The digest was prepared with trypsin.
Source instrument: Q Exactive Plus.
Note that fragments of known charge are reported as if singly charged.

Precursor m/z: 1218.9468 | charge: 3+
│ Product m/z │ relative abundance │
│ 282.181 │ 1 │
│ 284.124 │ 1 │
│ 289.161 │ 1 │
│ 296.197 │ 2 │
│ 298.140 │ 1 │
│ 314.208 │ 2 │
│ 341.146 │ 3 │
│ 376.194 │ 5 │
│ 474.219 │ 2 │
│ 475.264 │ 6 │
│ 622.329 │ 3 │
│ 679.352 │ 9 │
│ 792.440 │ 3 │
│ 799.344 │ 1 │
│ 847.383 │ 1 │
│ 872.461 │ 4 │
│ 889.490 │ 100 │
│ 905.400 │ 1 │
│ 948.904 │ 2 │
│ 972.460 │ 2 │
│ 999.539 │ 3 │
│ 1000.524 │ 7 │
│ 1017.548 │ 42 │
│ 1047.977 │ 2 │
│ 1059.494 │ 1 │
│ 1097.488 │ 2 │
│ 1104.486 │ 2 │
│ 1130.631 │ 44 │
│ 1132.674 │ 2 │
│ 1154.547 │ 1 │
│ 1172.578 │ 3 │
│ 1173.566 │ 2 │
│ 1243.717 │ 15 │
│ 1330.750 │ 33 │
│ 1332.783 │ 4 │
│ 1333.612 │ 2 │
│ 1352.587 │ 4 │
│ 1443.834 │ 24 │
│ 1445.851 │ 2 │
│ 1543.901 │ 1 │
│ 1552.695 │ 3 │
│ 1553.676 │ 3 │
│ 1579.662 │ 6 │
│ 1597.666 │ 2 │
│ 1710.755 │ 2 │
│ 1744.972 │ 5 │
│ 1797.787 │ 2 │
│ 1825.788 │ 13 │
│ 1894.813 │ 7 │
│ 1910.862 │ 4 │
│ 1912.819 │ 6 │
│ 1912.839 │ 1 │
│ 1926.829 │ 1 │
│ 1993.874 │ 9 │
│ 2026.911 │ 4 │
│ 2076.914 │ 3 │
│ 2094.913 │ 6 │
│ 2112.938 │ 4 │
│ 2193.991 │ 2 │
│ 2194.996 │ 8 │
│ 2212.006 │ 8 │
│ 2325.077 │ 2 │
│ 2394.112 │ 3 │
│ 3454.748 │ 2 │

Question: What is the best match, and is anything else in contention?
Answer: VTPENSFFHIC[+57.0215]GYSGTIDSVISILQPLGFVSNR
Conf.: 0.99

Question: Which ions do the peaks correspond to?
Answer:
mz,ion
289.161,y(2)
376.194,y(3)
475.264,y(4)
622.329,y(5)
679.352,y(6)
792.440,y(7)
889.490,y(8)
1017.548,y(9)
1130.631,y(10)
1243.717,y(11)
1330.750,y(12)
1443.834,y(13)
1744.972,y(16)
3454.748,y(31)
1059.494,b(9)
1172.578,b(10)
1552.695,b(13)
1797.787,b(16)
1910.862,b(17)
2112.938,b(19)
2212.006,b(20)
2325.077,b(21)
872.461,y(8)-NH3
999.539,y(9)-H2O
1000.524,y(9)-NH3
905.400,b(8)-NH3
2094.913,b(19)-H2O
1047.977,b(19)-H2O++
2193.991,b(20)-H2O
2194.996,b(20)-NH3
1097.488,b(20)-H2O++
2394.112,b(22)-H2O
296.197,internal-ISI-H2O
314.208,internal-ISI
341.146,internal-PEN

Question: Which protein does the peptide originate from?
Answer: ferredoxin--NADP(+) reductase (NVIE_017400, A0A060HS70), residues 235 to 267.

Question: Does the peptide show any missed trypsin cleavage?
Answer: Missed sites: 0.

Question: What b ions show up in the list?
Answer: b9, b10, b13, b16, b17, b19, b20 and b21.